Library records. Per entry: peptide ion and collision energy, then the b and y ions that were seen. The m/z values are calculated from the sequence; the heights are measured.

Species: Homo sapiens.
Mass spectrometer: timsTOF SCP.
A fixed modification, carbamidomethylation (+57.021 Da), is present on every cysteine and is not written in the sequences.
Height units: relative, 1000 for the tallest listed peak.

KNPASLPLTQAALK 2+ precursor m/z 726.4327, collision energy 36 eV
243.145 | 380 "b2"
331.234 | 219 "y3"
402.271 | 232 "y4"
411.235 | 633 "b4"
498.267 | 259 "b5"
530.330 | 148 "y5"
611.351 | 771 "b6"
631.377 | 360 "y6"
708.404 | 344 "b7"
744.461 | 212 "y7"
821.488 | 115 "b8"
841.514 | 1000 "y8"
954.598 | 226 "y9"
1041.630 | 394 "y10"
1112.667 | 337 "y11"
1209.720 | 165 "y12"
1305.753 | 158 "b13"
1323.763 | 269 "y13"

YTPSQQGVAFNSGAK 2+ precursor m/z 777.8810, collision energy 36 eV
265.118 | 551 "b2"
275.171 | 623 "y3"
362.203 | 638 "y4"
449.203 | 594 "b4"
476.246 | 674 "y5"
577.262 | 862 "b5"
623.315 | 696 "y6"
694.352 | 906 "y7"
705.320 | 674 "b6"
793.420 | 457 "y8"
850.442 | 457 "y9"
861.410 | 65 "b8"
978.500 | 1000 "y10"
1079.516 | 333 "b10"
1106.559 | 319 "y11"
1193.559 | 188 "b11"
1290.644 | 710 "y13"

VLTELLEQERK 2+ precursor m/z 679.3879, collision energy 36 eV
303.214 | 501 "y2"
314.207 | 142 "b3"
432.257 | 215 "y3"
443.250 | 261 "b4"
556.334 | 182 "b5"
560.315 | 319 "y4"
669.418 | 203 "b6"
689.358 | 210 "y5"
798.461 | 114 "b7"
802.442 | 1000 "y6"
915.526 | 273 "y7"
1044.568 | 299 "y8"
1055.562 | 132 "b9"
1145.616 | 420 "y9"
1258.700 | 192 "y10"

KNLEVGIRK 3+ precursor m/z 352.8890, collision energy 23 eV
416.298 | 308 "y3"
473.319 | 1000 "y4"
485.272 | 649 "b4"
572.388 | 479 "y5"
641.362 | 590 "b6"
701.430 | 649 "y6"

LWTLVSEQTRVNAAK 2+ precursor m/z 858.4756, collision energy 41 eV
289.187 | 483 "y3"
300.171 | 925 "b2"
401.218 | 492 "b3"
403.230 | 667 "y4"
502.298 | 283 "y5"
514.302 | 1000 "b4"
613.371 | 683 "b5"
658.399 | 417 "y6"
700.403 | 475 "b6"
759.447 | 742 "y7"
829.445 | 875 "b7"
887.506 | 425 "y8"
957.504 | 92 "b8"
1016.548 | 650 "y9"
1103.580 | 1000 "y10"
1202.649 | 475 "y11"
1315.733 | 475 "y12"
1416.781 | 708 "y13"
1427.764 | 317 "b12"

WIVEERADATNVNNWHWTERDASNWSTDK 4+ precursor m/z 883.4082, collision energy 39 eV
300.171 | 701 "b2"
399.239 | 479 "b3"
407.216 | 354 "b6²⁺"
528.282 | 681 "b4"
586.291 | 597 "b10²⁺"
590.273 | 424 "y10²⁺"
643.312 | 535 "b11²⁺"
657.324 | 694 "b5"
692.846 | 562 "b12²⁺"
705.318 | 174 "y12²⁺"
798.358 | 757 "y13²⁺"
806.889 | 507 "b14²⁺"
884.462 | 1000 "b7"
959.927 | 653 "y15²⁺"
968.458 | 396 "b16²⁺"
999.489 | 632 "b8"
1016.948 | 611 "y16²⁺"
1070.526 | 486 "b9"
1171.574 | 507 "b10"

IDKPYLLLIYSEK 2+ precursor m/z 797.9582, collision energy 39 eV
357.213 | 926 "b3"
363.187 | 851 "y3"
454.266 | 537 "b4"
526.251 | 1000 "y4"
639.335 | 289 "y5"
730.413 | 306 "b6"
752.419 | 529 "y6"
843.497 | 446 "b7"
865.503 | 760 "y7"
956.582 | 430 "b8"
978.587 | 264 "y8"
1141.650 | 438 "y9"
1238.703 | 157 "y10"

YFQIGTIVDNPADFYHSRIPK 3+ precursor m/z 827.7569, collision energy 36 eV
311.139 | 297 "b2"
357.250 | 345 "y3"
439.198 | 792 "b3"
524.290 | 427 "y8²⁺"
552.282 | 451 "b4"
600.383 | 203 "y5"
609.303 | 130 "b5"
710.351 | 199 "b6"
722.870 | 345 "y12²⁺"
780.384 | 443 "y13²⁺"
823.435 | 183 "b7"
829.918 | 390 "y14²⁺"
886.460 | 411 "y15²⁺"
922.503 | 285 "b8"
936.984 | 398 "y16²⁺"
965.495 | 1000 "y17²⁺"
1022.037 | 309 "y18²⁺"
1047.573 | 183 "y8"
1086.066 | 337 "y19²⁺"
1159.600 | 374 "y20²⁺"

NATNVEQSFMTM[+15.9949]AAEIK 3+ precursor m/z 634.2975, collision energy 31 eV
287.135 | 802 "b3"
389.239 | 871 "y3"
460.277 | 208 "y4"
500.246 | 1000 "b5"
531.314 | 792 "y5"
629.289 | 337 "b6"
678.349 | 782 "y6"
757.348 | 693 "b7"
779.397 | 772 "y7"
910.437 | 881 "y8"
1057.506 | 228 "y9"

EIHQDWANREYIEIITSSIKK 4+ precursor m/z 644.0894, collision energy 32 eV
275.208 | 317 "y2"
332.205 | 38 "y6²⁺"
388.292 | 218 "y3"
388.747 | 447 "y7²⁺"
445.289 | 405 "y8²⁺"
475.324 | 355 "y4"
508.251 | 248 "b4"
509.811 | 538 "y9²⁺"
562.356 | 206 "y5"
623.278 | 210 "b5"
640.294 | 328 "b10²⁺"
663.404 | 1000 "y6"
721.826 | 351 "b11²⁺"
776.488 | 210 "y7"
778.368 | 309 "b12²⁺"
842.889 | 302 "b13²⁺"
889.572 | 202 "y8"
899.431 | 454 "b14²⁺"
994.438 | 202 "b8"

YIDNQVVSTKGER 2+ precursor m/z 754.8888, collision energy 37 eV
392.182 | 1000 "b3"
677.358 | 692 "y6"
733.352 | 346 "b6"
776.426 | 577 "y7"
875.495 | 631 "y8"
1003.553 | 908 "y9"